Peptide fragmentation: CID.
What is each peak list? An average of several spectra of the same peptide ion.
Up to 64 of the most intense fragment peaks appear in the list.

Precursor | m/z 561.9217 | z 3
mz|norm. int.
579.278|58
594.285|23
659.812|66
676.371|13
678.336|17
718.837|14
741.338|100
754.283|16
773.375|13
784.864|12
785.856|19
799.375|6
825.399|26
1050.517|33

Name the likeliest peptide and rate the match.
DSYMHPQFVSDVMK
Confidence: 99%
Not ruled out: n/a

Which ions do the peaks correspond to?
y12²⁺ (741.338) | y11²⁺ (659.812) | y5 (579.278) | y9 (1050.517) | y7 (825.399) | y10²⁺ (594.285) | y6 (678.336) | y13²⁺ (784.864)

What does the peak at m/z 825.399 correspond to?
m/z 825.399, ion y7, the last 7 residues (FVSDVMK), charge 1+.

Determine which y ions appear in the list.
y5, y6, y7, y9, y10, y11, y12 and y13.